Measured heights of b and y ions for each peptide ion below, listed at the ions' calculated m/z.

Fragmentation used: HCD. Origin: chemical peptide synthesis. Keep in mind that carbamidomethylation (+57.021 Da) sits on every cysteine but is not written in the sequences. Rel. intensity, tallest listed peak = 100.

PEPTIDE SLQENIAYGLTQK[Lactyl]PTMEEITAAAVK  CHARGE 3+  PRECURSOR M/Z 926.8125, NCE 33
147.113   6 "y1"
201.123   6 "b2"
246.181   5 "y2"
317.218   7 "y3"
329.182   15 "b3"
388.255   7 "y4"
458.225   5 "b4"
459.293   6 "y5"
560.340   14 "y6"
572.267   8 "b5"
630.829   13 "y12++"
673.424   7 "y7"
685.352   14 "b6"
730.887   9 "y13++"
756.389   5 "b7"
802.467   11 "y8"
919.452   5 "b8"
931.509   15 "y9"
976.473   5 "b9"
1062.550   15 "y10"
1089.557   4 "b10"
1163.598   10 "y11"
1190.605   3 "b11"
1260.650   100 "y12"
1318.664   1 "b12"
1460.766   11 "y13"
1588.825   2 "y14"

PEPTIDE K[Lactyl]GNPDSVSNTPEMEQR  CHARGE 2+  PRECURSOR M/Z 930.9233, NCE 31
175.119   13 "y1"
258.145   31 "b2"
303.178   20 "y2"
372.188   82 "b3"
432.220   10 "y3"
469.241   7 "b4"
486.225   1 "b9++"
563.261   11 "y4"
584.267   6 "b5"
585.275   2 "b11++"
639.293   2 "y11++"
671.299   5 "b6"
692.303   6 "y5"
745.333   13 "y13++"
770.368   11 "b7"
789.356   100 "y6"
802.354   1 "y14++"
857.400   2 "b8"
890.404   21 "y7"
971.443   3 "b9"
1004.447   19 "y8"
1072.491   1 "b10"
1091.479   65 "y9"
1169.543   1 "b11"
1190.547   16 "y10"
1277.579   19 "y11"
1392.606   7 "y12"
1489.659   41 "y13"
1603.702   1 "y14"
1660.723   3 "y15"

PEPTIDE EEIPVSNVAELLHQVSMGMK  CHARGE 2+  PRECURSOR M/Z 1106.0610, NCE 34
147.113   16 "y1"
259.092   100 "b2"
278.153   12 "y2"
335.175   28 "y3"
372.177   5 "b3"
466.215   14 "y4"
469.229   6 "b4"
553.247   36 "y5"
568.298   8 "b5"
652.316   28 "y6"
780.374   29 "y7"
868.441   3 "b8"
917.433   61 "y8"
920.476   16 "y17++"
1030.517   35 "y9"
1068.521   3 "b10"
1143.601   23 "y10"
1272.644   26 "y11"
1343.681   49 "y12"
1442.749   11 "y13"
1556.792   11 "y14"
1643.824   19 "y15"
1742.893   5 "y16"
1839.946   11 "y17"

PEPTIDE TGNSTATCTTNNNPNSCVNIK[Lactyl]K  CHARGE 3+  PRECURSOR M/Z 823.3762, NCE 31
147.113   62 "y1"
159.076   31 "b2"
273.119   21 "b3"
347.229   100 "y2"
360.151   20 "b4"
460.313   7 "y3"
532.236   21 "b6"
574.356   33 "y4"
673.424   31 "y5"
787.883   30 "y13++"
995.410   5 "b10"